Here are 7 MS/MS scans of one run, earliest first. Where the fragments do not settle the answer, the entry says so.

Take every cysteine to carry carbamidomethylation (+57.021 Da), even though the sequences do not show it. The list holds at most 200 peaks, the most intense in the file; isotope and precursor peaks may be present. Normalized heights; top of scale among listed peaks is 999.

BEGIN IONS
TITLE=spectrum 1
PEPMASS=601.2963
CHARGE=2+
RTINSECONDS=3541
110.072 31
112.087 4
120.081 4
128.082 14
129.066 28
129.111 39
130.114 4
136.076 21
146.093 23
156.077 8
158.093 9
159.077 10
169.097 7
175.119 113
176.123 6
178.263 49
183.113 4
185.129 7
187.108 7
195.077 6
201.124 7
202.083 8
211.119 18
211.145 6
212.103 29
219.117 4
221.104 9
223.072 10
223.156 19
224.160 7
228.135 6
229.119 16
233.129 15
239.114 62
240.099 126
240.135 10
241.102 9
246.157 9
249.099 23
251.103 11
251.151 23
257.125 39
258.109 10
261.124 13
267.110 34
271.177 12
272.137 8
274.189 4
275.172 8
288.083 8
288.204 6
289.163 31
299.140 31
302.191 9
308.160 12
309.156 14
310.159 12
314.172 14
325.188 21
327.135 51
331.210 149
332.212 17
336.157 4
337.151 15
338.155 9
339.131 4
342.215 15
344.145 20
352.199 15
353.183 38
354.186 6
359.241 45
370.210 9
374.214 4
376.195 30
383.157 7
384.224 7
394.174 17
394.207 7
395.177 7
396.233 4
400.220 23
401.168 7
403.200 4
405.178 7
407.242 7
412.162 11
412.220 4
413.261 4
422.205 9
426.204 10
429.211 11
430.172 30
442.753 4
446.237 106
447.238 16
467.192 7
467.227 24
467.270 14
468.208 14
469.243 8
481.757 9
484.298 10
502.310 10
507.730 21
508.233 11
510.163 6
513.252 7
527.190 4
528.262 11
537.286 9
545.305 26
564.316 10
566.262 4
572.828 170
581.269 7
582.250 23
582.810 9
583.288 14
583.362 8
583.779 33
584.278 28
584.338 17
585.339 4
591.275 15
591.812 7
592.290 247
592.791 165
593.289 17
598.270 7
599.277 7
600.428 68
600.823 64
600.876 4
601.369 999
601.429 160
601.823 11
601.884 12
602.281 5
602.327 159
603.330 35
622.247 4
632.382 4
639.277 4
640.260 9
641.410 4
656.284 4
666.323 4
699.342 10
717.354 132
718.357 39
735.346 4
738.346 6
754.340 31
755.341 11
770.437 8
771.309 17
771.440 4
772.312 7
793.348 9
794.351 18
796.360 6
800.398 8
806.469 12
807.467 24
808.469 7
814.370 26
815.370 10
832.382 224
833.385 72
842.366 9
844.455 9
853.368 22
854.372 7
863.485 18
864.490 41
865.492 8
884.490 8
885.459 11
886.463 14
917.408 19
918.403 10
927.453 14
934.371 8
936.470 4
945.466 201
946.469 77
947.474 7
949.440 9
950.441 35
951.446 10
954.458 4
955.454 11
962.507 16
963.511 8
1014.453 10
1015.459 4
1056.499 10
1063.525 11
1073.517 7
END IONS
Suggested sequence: QQLDDGVN(deam)GVR
Conf.: 99%
Assignments: y1 +R 175.12, y2 +V 274.19, y3 +G 331.21, y4 +N(deam) 446.24, y5 +V 545.31, y7 +DG 717.35, y8 +D 832.38, y9 +L 945.47, y10 +Q 1073.52, b2 +QQ 257.13, b3 +L 370.21, y1-NH3 158.09, y4-NH3 429.21, y7-H2O 699.34, y8-H2O 814.37, y9-H2O 927.45, y10-NH3 1056.50, y10-H2O²⁺ 528.26, b2-H2O 239.11, b2-NH3 240.10, b3-H2O 352.20, b3-NH3 353.18, b4-H2O 467.23, b4-NH3 468.21, b5-H2O 582.25, b6-H2O 639.28, b6-NH3 640.26, b7-H2O 738.35, b8-H2O 853.37, a3 342.22, prec-H2O²⁺ 592.29, int LD-CO 201.12, int LD 229.12, int DDG 288.08, int LDD 344.15, int LDDG 401.17, imm R-NH3 112.09, y1 iso1 176.12, b2-NH3 iso1 241.10, y3 iso1 332.21, b3-NH3 iso1 354.19, y4 iso1 447.24, prec-H2O²⁺ iso1 592.79, prec-H2O²⁺ iso2 593.29, y7 iso1 718.36, y8-H2O iso1 815.37, y8 iso1 833.39, b8-H2O iso1 854.37, y9 iso1 946.47, y9 iso2 947.47

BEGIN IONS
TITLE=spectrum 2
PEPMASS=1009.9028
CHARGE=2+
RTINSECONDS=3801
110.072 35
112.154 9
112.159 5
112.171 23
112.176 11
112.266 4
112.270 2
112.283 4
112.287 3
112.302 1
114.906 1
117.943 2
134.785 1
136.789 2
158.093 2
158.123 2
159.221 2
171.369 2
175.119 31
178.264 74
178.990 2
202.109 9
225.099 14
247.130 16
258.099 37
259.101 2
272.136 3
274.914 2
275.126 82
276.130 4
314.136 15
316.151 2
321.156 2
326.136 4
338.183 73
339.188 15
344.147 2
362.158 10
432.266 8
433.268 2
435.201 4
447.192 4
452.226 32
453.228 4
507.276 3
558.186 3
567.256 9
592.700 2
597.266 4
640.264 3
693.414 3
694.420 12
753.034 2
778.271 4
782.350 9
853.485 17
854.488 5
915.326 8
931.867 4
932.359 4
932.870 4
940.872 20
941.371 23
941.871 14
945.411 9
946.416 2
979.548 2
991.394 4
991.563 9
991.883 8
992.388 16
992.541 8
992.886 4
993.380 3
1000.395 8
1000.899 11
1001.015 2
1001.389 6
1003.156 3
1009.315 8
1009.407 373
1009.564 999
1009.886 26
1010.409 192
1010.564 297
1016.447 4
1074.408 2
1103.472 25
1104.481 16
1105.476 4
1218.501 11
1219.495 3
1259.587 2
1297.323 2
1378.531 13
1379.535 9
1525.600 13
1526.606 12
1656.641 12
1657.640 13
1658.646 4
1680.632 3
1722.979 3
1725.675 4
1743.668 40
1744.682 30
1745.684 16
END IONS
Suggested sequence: HHSMFCDSAYANSGDYR with an M+1 precursor
Conf.: 99%
Assignments: y1 +R 175.12, y2 +Y 338.18, y5 +SGD 597.27, y7 +AN 782.35, y8 +Y 945.41, y9 +A 1016.45, y10 +S 1103.47, y11 +D 1218.50, y12 +C 1378.53, y13 +F 1525.60, y14 +M 1656.64, y15 +S 1743.67, y16²⁺ +H 940.87, b2 +HH 275.13, b3 +S 362.16, b5 +MF 640.26, b7 +CD 915.33, b15 1680.63, y1-NH3 158.09, y2-NH3 321.16, y3-H2O 435.20, y15-H2O 1725.68, y16-H2O²⁺ 931.87, b3-H2O 344.15, a2 247.13, prec-H2O²⁺ 1000.40, prec²⁺ 1009.41, int HS 225.10, imm H 110.07, b2 iso1 276.13, y2 iso1 339.19, y16²⁺ iso1 941.37, y16²⁺ iso2 941.87, y8 iso1 946.42, prec-H2O²⁺ iso1 1000.90, y10 iso1 1104.48, y10 iso2 1105.48, y11 iso1 1219.50, y12 iso1 1379.54, y13 iso1 1526.61, y14 iso1 1657.64, y14 iso2 1658.65, y15 iso1 1744.68, y15 iso2 1745.68

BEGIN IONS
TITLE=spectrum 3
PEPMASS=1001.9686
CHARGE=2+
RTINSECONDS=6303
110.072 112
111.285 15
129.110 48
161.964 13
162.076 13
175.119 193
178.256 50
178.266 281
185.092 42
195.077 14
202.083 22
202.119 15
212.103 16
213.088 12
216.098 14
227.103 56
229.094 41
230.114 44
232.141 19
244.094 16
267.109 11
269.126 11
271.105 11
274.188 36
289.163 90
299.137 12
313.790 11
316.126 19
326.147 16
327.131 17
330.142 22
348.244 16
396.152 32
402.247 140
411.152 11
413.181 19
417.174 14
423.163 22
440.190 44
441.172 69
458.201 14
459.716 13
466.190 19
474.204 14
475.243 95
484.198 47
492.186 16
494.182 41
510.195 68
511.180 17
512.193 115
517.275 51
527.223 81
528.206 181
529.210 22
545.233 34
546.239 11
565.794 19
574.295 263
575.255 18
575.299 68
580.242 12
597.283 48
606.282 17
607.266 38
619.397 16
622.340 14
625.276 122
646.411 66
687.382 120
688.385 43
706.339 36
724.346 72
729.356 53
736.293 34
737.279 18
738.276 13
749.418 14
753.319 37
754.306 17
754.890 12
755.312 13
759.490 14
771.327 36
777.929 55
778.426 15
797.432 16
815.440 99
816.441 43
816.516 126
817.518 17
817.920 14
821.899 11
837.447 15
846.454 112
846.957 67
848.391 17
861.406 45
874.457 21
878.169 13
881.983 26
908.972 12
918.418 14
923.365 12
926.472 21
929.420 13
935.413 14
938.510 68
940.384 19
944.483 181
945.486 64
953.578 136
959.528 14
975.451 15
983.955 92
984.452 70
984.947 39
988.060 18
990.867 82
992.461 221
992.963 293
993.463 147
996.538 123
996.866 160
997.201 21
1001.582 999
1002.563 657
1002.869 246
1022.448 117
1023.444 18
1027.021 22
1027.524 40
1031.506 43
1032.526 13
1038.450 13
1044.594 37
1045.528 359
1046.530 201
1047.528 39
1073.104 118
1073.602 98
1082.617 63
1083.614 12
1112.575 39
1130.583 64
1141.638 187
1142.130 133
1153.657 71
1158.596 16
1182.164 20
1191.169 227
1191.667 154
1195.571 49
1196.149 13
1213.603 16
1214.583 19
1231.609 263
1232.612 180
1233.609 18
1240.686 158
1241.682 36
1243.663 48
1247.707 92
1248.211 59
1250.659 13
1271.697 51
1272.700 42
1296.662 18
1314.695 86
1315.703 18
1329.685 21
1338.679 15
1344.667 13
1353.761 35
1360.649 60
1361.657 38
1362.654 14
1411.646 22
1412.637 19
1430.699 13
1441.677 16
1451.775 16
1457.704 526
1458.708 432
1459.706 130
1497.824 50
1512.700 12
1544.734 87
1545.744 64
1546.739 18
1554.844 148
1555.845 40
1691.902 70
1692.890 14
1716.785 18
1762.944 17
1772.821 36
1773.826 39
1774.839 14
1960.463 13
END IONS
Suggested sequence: QTGGNSPEWTEQLGDQVR with an M+1 precursor
Conf.: 99%
Assignments: y1 +R 175.12, y2 +V 274.19, y3 +Q 402.25, y4 +D 517.28, y5 +G 574.30, y6 +L 687.38, y7 +Q 815.44, y8 +E 944.48, y9 +T 1045.53, y10 +W 1231.61, y11 +E 1360.65, y12 +P 1457.70, y12²⁺ 729.36, y13 +S 1544.73, y16 +GGN 1772.82, b2 +QT 230.11, b5 +GGN 458.20, b6 +S 545.23, b8 +PE 771.33, y7-H2O 797.43, y8-H2O 926.47, y9-H2O 1027.52, y10-H2O 1213.60, y10-NH3 1214.58, b2-H2O 212.10, b2-NH3 213.09, b3-H2O 269.13, b4-H2O 326.15, b4-NH3 327.13, b5-H2O 440.19, b5-NH3 441.17, b6-H2O 527.22, b6-NH3 528.21, b8-H2O 753.32, b8-NH3 754.31, b9-NH3 940.38, a2 202.12, prec-H2O²⁺ 992.46, int SP 185.09, int NS 202.08, int TGG 216.10, int PE 227.10, int GGN 229.09, int DQ 244.09, int NSP 299.14, int GGNS 316.13, int TGGN 330.14, int PEW 413.18, b6-NH3 iso1 529.21, b6 iso1 546.24, y5 iso1 575.30, y6 iso1 688.39, b8-NH3 iso1 755.31, y7 iso1 816.44, y8 iso1 945.49, prec-H2O²⁺ iso1 992.96, prec-H2O²⁺ iso2 993.46, y9 iso1 1046.53, y9 iso2 1047.53, y10 iso1 1232.61, y10 iso2 1233.61, y11 iso1 1361.66, y11 iso2 1362.65, y12 iso1 1458.71, y12 iso2 1459.71, y13 iso1 1545.74, y13 iso2 1546.74, y16 iso1 1773.83, y16 iso2 1774.84

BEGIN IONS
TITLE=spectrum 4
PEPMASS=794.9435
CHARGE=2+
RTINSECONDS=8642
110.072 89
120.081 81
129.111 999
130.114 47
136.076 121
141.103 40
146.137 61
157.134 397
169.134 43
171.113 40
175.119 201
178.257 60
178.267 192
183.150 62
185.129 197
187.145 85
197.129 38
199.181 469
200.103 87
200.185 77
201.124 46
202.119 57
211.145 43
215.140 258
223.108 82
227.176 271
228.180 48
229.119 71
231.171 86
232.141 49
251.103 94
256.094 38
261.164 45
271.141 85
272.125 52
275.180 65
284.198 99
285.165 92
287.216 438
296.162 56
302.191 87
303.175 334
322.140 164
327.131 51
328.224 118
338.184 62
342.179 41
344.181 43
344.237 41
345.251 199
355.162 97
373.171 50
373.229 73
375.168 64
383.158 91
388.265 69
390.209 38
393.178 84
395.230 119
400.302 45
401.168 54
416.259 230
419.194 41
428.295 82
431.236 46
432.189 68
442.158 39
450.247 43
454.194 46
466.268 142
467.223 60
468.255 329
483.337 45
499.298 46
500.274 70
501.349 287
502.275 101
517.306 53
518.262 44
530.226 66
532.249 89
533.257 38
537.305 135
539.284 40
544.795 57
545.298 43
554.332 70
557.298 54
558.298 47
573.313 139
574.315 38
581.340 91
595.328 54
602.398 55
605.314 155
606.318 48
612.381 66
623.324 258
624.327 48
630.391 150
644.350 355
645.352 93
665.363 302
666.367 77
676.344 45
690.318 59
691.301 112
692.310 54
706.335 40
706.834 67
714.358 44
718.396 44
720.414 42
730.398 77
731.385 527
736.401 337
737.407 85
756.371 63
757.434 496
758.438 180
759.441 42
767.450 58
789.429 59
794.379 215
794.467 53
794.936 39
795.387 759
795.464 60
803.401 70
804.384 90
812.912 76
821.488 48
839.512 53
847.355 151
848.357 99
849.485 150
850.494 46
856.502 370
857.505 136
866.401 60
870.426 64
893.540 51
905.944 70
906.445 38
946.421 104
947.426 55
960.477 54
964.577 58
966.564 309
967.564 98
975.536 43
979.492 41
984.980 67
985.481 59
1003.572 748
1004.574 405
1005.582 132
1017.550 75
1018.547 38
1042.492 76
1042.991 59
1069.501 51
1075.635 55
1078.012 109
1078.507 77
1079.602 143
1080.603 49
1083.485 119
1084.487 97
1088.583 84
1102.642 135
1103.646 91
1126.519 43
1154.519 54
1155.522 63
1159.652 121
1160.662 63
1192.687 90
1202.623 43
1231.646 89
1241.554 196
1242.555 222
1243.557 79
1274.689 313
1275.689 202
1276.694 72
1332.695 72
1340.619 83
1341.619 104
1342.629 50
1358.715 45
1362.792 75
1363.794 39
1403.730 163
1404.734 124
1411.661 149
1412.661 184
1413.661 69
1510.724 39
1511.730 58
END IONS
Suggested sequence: AIENGVFVIAAAQAGR with an M+2 precursor
Conf.: 55%
Lower-ranked matches: AIEN(deam)GVFVIAAAQAGR with an M+1 precursor (prob. 45%)
A deamidated peptide is hard to tell from a heavier isotope of the unmodified one.
Assignments (best match): y1 +R 175.12, y2 +G 232.14, y3 +A 303.18, y4 +Q 431.24, y5 +A 502.28, y6 +A 573.31, y7 +A 644.35, y8 +I 757.43, y9 +V 856.50, y10 +F 1003.57, y11 +V 1102.64, y12 +G 1159.65, b2 +AI 185.13, b3-H2O 296.16, b5-H2O 467.22, a2 157.13, int NGV 271.14, int VIA 284.20, int AAAQ 342.18, imm F 120.08, y6 iso1 574.32, y7 iso1 645.35, y8 iso1 758.44, y8 iso2 759.44, y9 iso1 857.51, y10 iso1 1004.57, y10 iso2 1005.58, y11 iso1 1103.65, y12 iso1 1160.66

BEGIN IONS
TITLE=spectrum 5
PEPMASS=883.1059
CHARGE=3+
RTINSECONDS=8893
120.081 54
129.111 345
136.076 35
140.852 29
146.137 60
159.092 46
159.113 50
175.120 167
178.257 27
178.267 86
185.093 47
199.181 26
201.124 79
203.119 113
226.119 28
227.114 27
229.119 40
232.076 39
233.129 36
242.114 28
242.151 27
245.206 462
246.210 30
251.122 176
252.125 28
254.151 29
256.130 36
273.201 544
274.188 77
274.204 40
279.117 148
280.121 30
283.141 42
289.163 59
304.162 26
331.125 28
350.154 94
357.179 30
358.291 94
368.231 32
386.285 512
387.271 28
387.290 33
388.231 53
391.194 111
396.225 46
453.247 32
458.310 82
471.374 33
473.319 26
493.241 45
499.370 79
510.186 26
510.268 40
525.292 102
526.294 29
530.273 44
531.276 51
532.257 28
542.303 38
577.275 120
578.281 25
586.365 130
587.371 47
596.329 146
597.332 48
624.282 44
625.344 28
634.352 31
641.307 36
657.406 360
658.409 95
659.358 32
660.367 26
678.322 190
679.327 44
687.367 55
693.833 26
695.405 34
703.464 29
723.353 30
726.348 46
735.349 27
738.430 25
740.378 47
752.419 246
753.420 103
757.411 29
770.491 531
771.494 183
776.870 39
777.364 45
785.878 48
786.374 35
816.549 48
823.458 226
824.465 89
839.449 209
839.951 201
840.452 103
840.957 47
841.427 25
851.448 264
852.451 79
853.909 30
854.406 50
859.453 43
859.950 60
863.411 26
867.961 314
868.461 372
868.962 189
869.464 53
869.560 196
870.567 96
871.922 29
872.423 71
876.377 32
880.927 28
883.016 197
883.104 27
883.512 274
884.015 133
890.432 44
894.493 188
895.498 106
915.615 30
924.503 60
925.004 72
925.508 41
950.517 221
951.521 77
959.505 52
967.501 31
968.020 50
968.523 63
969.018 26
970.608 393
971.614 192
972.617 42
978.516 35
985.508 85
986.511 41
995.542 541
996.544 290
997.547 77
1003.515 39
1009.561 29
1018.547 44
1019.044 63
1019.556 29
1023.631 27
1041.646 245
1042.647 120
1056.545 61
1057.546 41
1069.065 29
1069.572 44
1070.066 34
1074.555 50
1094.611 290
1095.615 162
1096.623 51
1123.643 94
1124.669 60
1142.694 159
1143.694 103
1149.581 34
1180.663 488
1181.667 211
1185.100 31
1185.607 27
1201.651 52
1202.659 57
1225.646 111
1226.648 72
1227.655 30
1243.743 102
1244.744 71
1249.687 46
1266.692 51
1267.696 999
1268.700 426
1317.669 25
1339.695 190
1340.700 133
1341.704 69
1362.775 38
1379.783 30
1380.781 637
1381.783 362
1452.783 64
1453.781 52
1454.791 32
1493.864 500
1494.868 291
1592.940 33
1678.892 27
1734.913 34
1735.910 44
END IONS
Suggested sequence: FMACTTSIGPGALNMVTAAGVAHVNR with an M+1 precursor
Conf.: 99%
Assignments: y1 +R 175.12, y2 +N 289.16, y3 +V 388.23, y4 +H 525.29, y5 +A 596.33, y7 +GV 752.42, y8 +A 823.46, y9 +A 894.49, y10 +T 995.54, y11 +V 1094.61, y12 +M 1225.65, y13 +N 1339.70, y14 +L 1452.78, y17²⁺ +PGA 839.45, y18 +G 1734.91, y18²⁺ 867.96, y19²⁺ +I 924.50, y20²⁺ +S 968.02, y21²⁺ +T 1018.55, y22²⁺ +T 1069.07, b2 +FM 279.12, b3 +A 350.15, b4 +C 510.19, y10-NH3 978.52, y18-NH3²⁺ 859.45, y20-NH3²⁺ 959.51, a2 251.12, int PGA 226.12, int GAL 242.15, int GPGA 283.14, int PGALN 453.25, imm F 120.08, a2 iso1 252.13, b2 iso1 280.12, y4 iso1 526.29, y5 iso1 597.33, y7 iso1 753.42, y8 iso1 824.47, y17²⁺ iso1 839.95, y17²⁺ iso2 840.45, y17²⁺ iso3 840.96, y18-NH3²⁺ iso1 859.95, y18²⁺ iso1 868.46, y18²⁺ iso2 868.96, y18²⁺ iso3 869.46, y9 iso1 895.50, y19²⁺ iso1 925.00, y19²⁺ iso2 925.51, y20²⁺ iso1 968.52, y20²⁺ iso2 969.02, y10 iso1 996.54, y10 iso2 997.55, y21²⁺ iso1 1019.04, y22²⁺ iso1 1069.57, y22²⁺ iso2 1070.07, y11 iso1 1095.62, y11 iso2 1096.62, y12 iso1 1226.65, y12 iso2 1227.66, y13 iso1 1340.70, y13 iso2 1341.70, y14 iso1 1453.78, y14 iso2 1454.79, y18 iso1 1735.91

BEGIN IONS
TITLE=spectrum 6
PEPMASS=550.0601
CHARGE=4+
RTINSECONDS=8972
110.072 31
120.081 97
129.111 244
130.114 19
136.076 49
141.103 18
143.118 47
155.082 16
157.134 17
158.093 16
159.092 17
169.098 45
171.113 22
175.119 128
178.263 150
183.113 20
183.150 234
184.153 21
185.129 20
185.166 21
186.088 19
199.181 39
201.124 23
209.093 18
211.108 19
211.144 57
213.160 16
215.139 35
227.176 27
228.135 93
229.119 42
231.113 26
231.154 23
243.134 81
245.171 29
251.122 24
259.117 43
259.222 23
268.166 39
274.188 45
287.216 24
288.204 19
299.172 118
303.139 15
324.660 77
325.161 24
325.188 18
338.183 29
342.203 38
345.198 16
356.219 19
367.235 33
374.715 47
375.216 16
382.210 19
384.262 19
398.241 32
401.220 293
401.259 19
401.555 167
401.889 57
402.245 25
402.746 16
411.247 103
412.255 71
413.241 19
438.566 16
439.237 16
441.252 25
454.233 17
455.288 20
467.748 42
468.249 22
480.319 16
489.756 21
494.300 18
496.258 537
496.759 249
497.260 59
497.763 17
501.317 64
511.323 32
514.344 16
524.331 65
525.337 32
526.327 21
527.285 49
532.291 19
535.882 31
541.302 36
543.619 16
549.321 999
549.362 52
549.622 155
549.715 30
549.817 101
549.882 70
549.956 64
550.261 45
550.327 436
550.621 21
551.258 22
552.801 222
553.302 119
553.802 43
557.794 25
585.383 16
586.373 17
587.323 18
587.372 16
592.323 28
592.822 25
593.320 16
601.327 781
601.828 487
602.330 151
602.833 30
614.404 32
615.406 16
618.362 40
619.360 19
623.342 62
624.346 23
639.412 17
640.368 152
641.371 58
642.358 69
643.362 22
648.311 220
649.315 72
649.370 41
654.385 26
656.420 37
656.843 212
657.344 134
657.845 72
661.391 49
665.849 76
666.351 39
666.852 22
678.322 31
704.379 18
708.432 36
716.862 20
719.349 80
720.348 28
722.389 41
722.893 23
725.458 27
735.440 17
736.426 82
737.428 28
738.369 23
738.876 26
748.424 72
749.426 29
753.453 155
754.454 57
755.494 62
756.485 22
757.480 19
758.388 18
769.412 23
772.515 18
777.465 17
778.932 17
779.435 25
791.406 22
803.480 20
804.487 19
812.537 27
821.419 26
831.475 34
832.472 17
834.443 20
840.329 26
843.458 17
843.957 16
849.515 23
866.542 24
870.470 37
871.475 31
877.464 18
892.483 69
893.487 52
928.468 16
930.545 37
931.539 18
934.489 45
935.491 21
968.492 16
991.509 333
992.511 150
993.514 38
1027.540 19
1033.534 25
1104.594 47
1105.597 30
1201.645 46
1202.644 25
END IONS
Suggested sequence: LNAIVELLEPIGGESHLHVR with an M+1 precursor
Conf.: 99%
Assignments: y1 +R 175.12, y2 +V 274.19, y3 +H 411.25, y4 +L 524.33, y5 +H 661.39, y6 +S 748.42, y6²⁺ 374.72, y7 +E 877.46, y7²⁺ 439.24, y8 +G 934.49, y8²⁺ 467.75, y9 +G 991.51, y9²⁺ 496.26, y10 +I 1104.59, y10²⁺ 552.80, y11 +P 1201.65, y11²⁺ 601.33, y11³⁺ 401.22, y12²⁺ +E 665.85, y13²⁺ +L 722.39, y14²⁺ +L 778.93, y15²⁺ +E 843.46, b2 +LN 228.14, b3 +A 299.17, b5 +IV 511.32, b6 +E 640.37, b7 +L 753.45, b8 +L 866.54, y1-NH3 158.09, y11-H2O²⁺ 592.32, y12-H2O²⁺ 656.84, y15-H2O²⁺ 834.44, b2-NH3 211.11, b5-NH3 494.30, b6-NH3 623.34, b7-H2O 735.44, b7-NH3 736.43, b8-NH3 849.52, a7 725.46, int IG-CO 143.12, int AI-CO 157.13, int IG 171.11, int PI-CO 183.15, int AI 185.13, int IV-CO 185.17, int NA 186.09, int LL-CO 199.18, int VE-CO 201.12, int PI 211.14, int IV 213.16, int EL-CO 215.14, int LL 227.18, int VE 229.12, int EL 243.13, int PIG 268.17, int PIGG 325.19, int SHL 338.18, int IVE 342.20, int ELL 356.22, int NAIV 398.24, int AIVE 413.24, int PIGGE 454.23, int IVEL 455.29, imm H 110.07, int PI-CO iso1 184.15, y6²⁺ iso1 375.22, y11³⁺ iso1 401.56, y11³⁺ iso2 401.89, y8²⁺ iso1 468.25, y9²⁺ iso1 496.76, y9²⁺ iso2 497.26, y9²⁺ iso3 497.76, y4 iso1 525.34, y10²⁺ iso1 553.30, y10²⁺ iso2 553.80, y11-H2O²⁺ iso1 592.82, y11-H2O²⁺ iso2 593.32, y11²⁺ iso1 601.83, y11²⁺ iso2 602.33, y11²⁺ iso3 602.83, b6-NH3 iso1 624.35, b6 iso1 641.37, y12-H2O²⁺ iso1 657.34, y12-H2O²⁺ iso2 657.85, y12²⁺ iso1 666.35, y12²⁺ iso2 666.85, y13²⁺ iso1 722.89, b7-NH3 iso1 737.43, y6 iso1 749.43, b7 iso1 754.45, y14²⁺ iso1 779.44, y15²⁺ iso1 843.96, y8 iso1 935.49, y9 iso1 992.51, y9 iso2 993.51, y10 iso1 1105.60, y11 iso1 1202.64

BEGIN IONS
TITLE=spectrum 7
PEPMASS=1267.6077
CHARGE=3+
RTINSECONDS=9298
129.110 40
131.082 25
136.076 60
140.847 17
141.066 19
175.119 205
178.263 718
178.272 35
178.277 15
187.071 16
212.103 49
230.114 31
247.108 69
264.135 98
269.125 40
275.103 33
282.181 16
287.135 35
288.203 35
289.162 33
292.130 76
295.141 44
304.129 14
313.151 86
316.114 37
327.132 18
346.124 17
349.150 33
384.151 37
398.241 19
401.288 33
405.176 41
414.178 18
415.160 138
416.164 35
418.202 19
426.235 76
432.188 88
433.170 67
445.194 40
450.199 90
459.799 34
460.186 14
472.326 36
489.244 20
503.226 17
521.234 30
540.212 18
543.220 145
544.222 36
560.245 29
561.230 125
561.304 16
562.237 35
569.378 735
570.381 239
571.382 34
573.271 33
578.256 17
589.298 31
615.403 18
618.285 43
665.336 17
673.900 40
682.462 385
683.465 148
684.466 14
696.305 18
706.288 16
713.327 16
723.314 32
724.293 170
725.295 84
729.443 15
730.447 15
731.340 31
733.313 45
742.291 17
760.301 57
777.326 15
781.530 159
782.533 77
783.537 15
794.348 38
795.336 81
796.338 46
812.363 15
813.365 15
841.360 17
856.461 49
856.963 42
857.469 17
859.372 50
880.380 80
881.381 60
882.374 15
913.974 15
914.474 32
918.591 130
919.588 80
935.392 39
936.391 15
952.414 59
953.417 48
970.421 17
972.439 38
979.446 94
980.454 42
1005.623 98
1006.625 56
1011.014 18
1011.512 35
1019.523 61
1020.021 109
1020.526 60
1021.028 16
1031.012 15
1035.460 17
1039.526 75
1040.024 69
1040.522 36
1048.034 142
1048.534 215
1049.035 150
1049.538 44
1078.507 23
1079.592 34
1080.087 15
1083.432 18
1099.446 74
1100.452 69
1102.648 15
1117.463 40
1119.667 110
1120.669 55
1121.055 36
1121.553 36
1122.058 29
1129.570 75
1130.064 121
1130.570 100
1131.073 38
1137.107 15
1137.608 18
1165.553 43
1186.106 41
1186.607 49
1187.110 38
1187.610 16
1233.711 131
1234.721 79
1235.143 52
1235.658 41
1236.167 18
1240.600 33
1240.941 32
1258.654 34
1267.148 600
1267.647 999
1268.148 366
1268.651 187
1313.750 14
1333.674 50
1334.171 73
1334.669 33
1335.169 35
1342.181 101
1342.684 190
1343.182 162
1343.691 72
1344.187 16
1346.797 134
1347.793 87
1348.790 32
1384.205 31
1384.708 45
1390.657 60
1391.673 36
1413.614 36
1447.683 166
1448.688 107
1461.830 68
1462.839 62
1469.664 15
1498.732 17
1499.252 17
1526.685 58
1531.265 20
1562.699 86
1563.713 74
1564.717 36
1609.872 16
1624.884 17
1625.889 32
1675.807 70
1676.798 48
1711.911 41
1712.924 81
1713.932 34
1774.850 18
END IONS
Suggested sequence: QYGTQYASAM(ox)PTNLYGPNDSYDLNNSHVLPALIR with an M+1 precursor
Conf.: 99%
Assignments: y1 +R 175.12, y2 +I 288.20, y3 +L 401.29, y4 +A 472.33, y5 +P 569.38, y6 +L 682.46, y7 +V 781.53, y8 +H 918.59, y8²⁺ 459.80, y9 +S 1005.62, y10 +N 1119.67, y11 +N 1233.71, y12 +L 1346.80, y12²⁺ 673.90, y13 +D 1461.83, y14 +Y 1624.88, y15 +S 1711.91, y15²⁺ 856.46, y16²⁺ +D 913.97, y18²⁺ +PN 1019.52, y19²⁺ +G 1048.03, y20²⁺ +Y 1129.57, y21²⁺ +L 1186.11, y24²⁺ +PTN 1342.18, y30²⁺ 1675.81, b2 +QY 292.13, b3 +G 349.15, b4 +T 450.20, b5 +Q 578.26, b7 +YA 812.36, b9 +SA 970.42, b10 +M(ox) 1117.46, y10-NH3 1102.65, y18-NH3²⁺ 1011.01, y19-NH3²⁺ 1039.53, y20-NH3²⁺ 1121.06, y24-NH3²⁺ 1333.67, b2-NH3 275.10, b4-H2O 432.19, b4-NH3 433.17, b5-H2O 560.25, b5-NH3 561.23, b6-H2O 723.31, b6-NH3 724.29, b7-H2O 794.35, b7-NH3 795.34, b9-H2O 952.41, b10-H2O 1099.45, a2 264.14, int PN 212.10, int TQ 230.11, int GPN 269.13, int LPA 282.18, int GTQ 287.14, int PTN-H2O 295.14, int PTN 313.15, int PND 327.13, int GPND 384.15, int PTNL 426.24, int M(ox)PTN 460.19, int PTNLY 589.30, imm Y 136.08, b5-NH3 iso1 562.24, y5 iso1 570.38, y5 iso2 571.38, y6 iso1 683.47, y6 iso2 684.47, b6-NH3 iso1 725.30, y7 iso1 782.53, y7 iso2 783.54, b7-NH3 iso1 796.34, b7 iso1 813.37, y15²⁺ iso1 856.96, y15²⁺ iso2 857.47, y16²⁺ iso1 914.47, y8 iso1 919.59, b9-H2O iso1 953.42, y9 iso1 1006.63, y18-NH3²⁺ iso1 1011.51, y18²⁺ iso1 1020.02, y18²⁺ iso2 1020.53, y18²⁺ iso3 1021.03, y19-NH3²⁺ iso1 1040.02, y19-NH3²⁺ iso2 1040.52, y19²⁺ iso1 1048.53, y19²⁺ iso2 1049.04, y19²⁺ iso3 1049.54, b10-H2O iso1 1100.45, y10 iso1 1120.67, y20-NH3²⁺ iso1 1121.55, y20-NH3²⁺ iso2 1122.06, y20²⁺ iso1 1130.06, y20²⁺ iso2 1130.57, y20²⁺ iso3 1131.07, y21²⁺ iso1 1186.61, y21²⁺ iso2 1187.11, y21²⁺ iso3 1187.61, y11 iso1 1234.72, y24-NH3²⁺ iso1 1334.17, y24-NH3²⁺ iso2 1334.67, y24-NH3²⁺ iso3 1335.17, y24²⁺ iso1 1342.68, y24²⁺ iso2 1343.18, y24²⁺ iso3 1343.69, y12 iso1 1347.79, y12 iso2 1348.79, y13 iso1 1462.84, y14 iso1 1625.89, y15 iso1 1712.92, y15 iso2 1713.93

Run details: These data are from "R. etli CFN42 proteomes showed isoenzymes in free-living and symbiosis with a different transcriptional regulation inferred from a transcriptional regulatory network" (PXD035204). Sampled organism(s): Rhizobium etli CFN 42. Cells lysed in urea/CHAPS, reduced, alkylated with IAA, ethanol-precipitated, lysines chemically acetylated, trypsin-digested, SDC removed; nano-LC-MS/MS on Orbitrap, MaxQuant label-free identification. Recorded for this sample: strain: CFN42; material: free-living cells; setting: free-living culture; time: 6 h growth; medium: minimal medium with ammonium chloride and succinate. Protein cleavage by trypsin. Spectra were recorded on LTQ using HCD fragmentation.